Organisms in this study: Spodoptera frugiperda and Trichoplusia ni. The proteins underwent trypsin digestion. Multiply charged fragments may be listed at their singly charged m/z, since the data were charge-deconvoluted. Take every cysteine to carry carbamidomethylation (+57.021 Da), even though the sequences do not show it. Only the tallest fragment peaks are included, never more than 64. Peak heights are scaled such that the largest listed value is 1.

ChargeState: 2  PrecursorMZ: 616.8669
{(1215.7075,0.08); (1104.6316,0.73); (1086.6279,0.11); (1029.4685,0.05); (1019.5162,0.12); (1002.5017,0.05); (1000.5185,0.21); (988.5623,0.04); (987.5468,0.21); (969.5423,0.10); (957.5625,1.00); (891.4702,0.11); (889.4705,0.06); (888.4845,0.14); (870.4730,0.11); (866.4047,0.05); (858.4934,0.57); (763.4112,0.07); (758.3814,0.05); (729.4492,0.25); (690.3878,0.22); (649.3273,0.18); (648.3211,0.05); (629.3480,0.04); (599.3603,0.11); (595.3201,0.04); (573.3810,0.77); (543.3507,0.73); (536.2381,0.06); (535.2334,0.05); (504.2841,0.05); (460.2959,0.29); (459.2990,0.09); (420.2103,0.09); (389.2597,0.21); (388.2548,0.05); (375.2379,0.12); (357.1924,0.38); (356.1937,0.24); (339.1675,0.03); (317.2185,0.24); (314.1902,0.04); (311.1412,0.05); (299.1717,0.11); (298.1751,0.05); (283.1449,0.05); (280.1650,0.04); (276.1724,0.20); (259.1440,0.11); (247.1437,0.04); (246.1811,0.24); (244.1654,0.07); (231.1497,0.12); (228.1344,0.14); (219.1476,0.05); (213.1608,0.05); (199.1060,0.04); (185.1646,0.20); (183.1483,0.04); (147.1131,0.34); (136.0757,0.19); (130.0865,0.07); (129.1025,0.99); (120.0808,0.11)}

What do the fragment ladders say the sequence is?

From precursor m/z 616.8669 and charge 2+, the neutral mass comes to 1231.719 Da.

y ions: C-terminus first, starting mass water plus a proton (19.018):
y1 147.1131: +128.0953 = K
y2 246.1811: +99.0680 = V
y 543.3507: +297.1696 = unidentified residues
y 729.4492: +186.0985 = perhaps W, or S + V (order unknown)
y 858.4934: +129.0442 = E
y 957.5625: +99.0691 = V
y 1104.6316: +147.0691 = F
Step from the final y ion to the whole peptide (MH+): 128.09 = K

b series, read from the N-terminus, starting from a proton (1.007):
b2 276.1724: +275.1651 = perhaps F + K (order unknown)
b3 375.2379: +99.0655 = V
b4 504.2841: +129.0462 = E
b6 690.3878: +186.1037 = perhaps S + V (order unknown)
b8 888.4845: +198.0967 = perhaps P + T (order unknown)
b9 987.5468: +99.0623 = V
b10 1086.6279: +99.0811 = V
Last b ion to whole peptide (MH+, less water): 128.09 = K

From these steps alone: KFVE[186.1037 Da][198.0967 Da]VVK.

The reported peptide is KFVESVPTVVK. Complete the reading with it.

186.1037 = SV (calculated 186.100)
198.0967 = PT (calculated 198.100)
The peptide's calculated mass is 1231.718 Da.

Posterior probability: 99%
Ion assignments:
  147.1131 y1
  246.1811 y2
  543.3507 y5
  729.4492 y7
  858.4934 y8
  957.5625 y9
  1104.6316 y10
  276.1724 b2
  375.2379 b3
  504.2841 b4
  690.3878 b6
  888.4845 b8
  987.5468 b9
  1086.6279 b10
  129.1025 y1-H2O
  130.0865 y1-NH3
  259.1440 b2-NH3
  870.4730 b8-H2O
  969.5423 b9-H2O
  199.1060 internal PT
  219.1476 internal FV-CO
  247.1437 internal FV
  280.1650 internal VPT-H2O
  298.1751 internal VPT
  120.0808 immonium F